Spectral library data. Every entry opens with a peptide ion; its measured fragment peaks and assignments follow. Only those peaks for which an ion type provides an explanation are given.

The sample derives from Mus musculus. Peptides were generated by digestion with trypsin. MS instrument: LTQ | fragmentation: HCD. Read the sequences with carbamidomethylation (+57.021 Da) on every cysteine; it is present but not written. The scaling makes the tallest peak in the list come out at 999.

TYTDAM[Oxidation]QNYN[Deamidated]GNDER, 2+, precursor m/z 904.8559
136.0759: 170 = Imm-Y
175.1192: 240 = y1
217.0822: 103 = int(TD)
219.0800: 42 = int(AM[Oxidation])
237.1235: 999 = a2
247.1080: 42 = b2-18
265.1183: 398 = b2
270.1084: 74 = int(TDA-18)
276.1015: 82 = int(M[Oxidation]Q)
288.1191: 164 = int(TDA)
304.1617: 815 = y2
334.1063: 49 = int(DAM[Oxidation])
347.1383: 35 = int(AM[Oxidation]Q)
366.1664: 80 = b3
419.1887: 66 = y3
435.1546: 92 = int(TDAM[Oxidation])
463.1829: 59 = b4-18
481.1944: 68 = b4
516.2090: 51 = y4-17
524.2350: 39 = a5
533.2319: 68 = y4
534.2186: 103 = b5-18
552.2296: 46 = b5
590.2534: 678 = y5
681.2559: 35 = b6-18
687.2679: 67 = y6-18
688.2564: 95 = y6-17
705.2802: 877 = y6
851.3251: 38 = y7-17
868.3441: 335 = y7
965.3667: 77 = y8-17
982.3864: 363 = y8
1092.4321: 43 = y9-18
1093.4193: 195 = y9-17
1110.4437: 263 = y9
1193.4851: 140 = y10-64
1257.4807: 96 = y10
1258.4836: 143 = y10 isotope
1264.5187: 38 = y11-64
1328.5182: 56 = y11
1379.5481: 52 = y12-64
1443.5435: 55 = y12
1480.5975: 46 = y13-64
Probability correct: 0.99

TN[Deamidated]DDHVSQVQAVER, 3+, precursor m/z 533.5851
172.1081: 82 = int(QA-28)
175.1191: 363 = y1
189.0870: 93 = a2
200.1031: 970 = int(QA)
216.0983: 69 = int(SQ)
217.0821: 132 = b2
229.1184: 63 = int(VE)
287.1354: 78 = y2-17
292.6611: 137 = y5-18(2+)
304.1615: 144 = y2
368.1202: 150 = int(DDH)
403.2301: 283 = y3
440.6753: 69 = b8-18(2+)
467.1886: 83 = int(DDHV)
474.2675: 999 = y4
483.1478: 93 = int(N[Deamidated]DDH)
556.1986: 74 = a5
584.1946: 161 = b5
584.3149: 114 = y5-18
585.2985: 348 = y5-17
602.3259: 873 = y5
683.2641: 230 = b6
701.3940: 251 = y6
752.2844: 123 = b7-18
770.2950: 113 = b7
880.3434: 249 = b8-18
898.3542: 401 = b8
899.4578: 100 = y8-17
916.4854: 260 = y8
997.4225: 120 = b9
1015.5555: 82 = y9
Probability correct: 0.95

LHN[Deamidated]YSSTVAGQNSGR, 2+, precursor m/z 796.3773
136.0757: 272 = Imm-Y
175.1188: 46 = y1
223.1076: 21 = int(YS-28)
223.1550: 171 = a2
251.1028: 26 = int(YS)
251.1500: 747 = b2
253.0925: 75 = int(HN[Deamidated])
319.1710: 32 = y3
348.1649: 33 = b3-18
366.1761: 90 = b3
416.1551: 52 = int(HN[Deamidated]Y)
433.2146: 28 = y4
529.2403: 74 = b4
571.7551: 29 = b11-17(2+)
618.2947: 110 = y6
689.3319: 135 = y7
730.8282: 91 = y14-18(2+)
739.8336: 255 = y14(2+)
787.3688: 45 = parent-18(2+)
788.3998: 58 = y8
889.4465: 94 = y9
976.4800: 164 = y10
1063.5118: 291 = y11
1226.5743: 360 = y12
1323.5933: 107 = y13-18
1324.5782: 89 = y13-17
1341.6030: 999 = y13
Probability correct: 0.99

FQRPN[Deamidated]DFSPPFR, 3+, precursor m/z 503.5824
157.0972: 70 = int(SP-28)
157.1080: 24 = y1-18
158.0924: 37 = y1-17
175.1189: 214 = y1
185.0919: 50 = int(SP)
207.1129: 28 = int(FS-28)
210.1240: 27 = y3(2+)
213.0870: 31 = int(PN[Deamidated])
217.1335: 31 = int(PF-28)
235.1077: 45 = int(FS)
245.1284: 34 = int(PF)
258.6499: 304 = y4(2+)
259.1078: 25 = b2-17
276.1339: 64 = b2
305.1603: 28 = y2-17
322.1872: 40 = y2
328.1134: 49 = int(PN[Deamidated]D)
369.1886: 20 = int(RPN[Deamidated])
380.1741: 84 = b6(2+)
401.2289: 23 = y3-18
402.2133: 76 = y3-17
419.2398: 663 = y3
432.2349: 99 = b3
453.7090: 38 = b7(2+)
484.2148: 59 = int(RPN[Deamidated]D)
498.2816: 40 = y4-18
499.2650: 101 = y4-17
516.2927: 999 = y4
603.3251: 303 = y5
617.3044: 75 = y10(2+)
644.3146: 108 = b5
672.3213: 23 = y11-18(2+)
672.8251: 40 = y11-17(2+)
681.3334: 69 = y11(2+)
741.3307: 30 = b6-18
742.3186: 28 = b6-17
750.3926: 71 = y6
759.3413: 763 = b6
865.4206: 28 = y7
878.4158: 37 = a7
906.4099: 174 = b7
965.4473: 73 = a8
975.4305: 84 = b8-18
993.4440: 81 = b8
1077.4996: 34 = y9
Probability correct: 0.95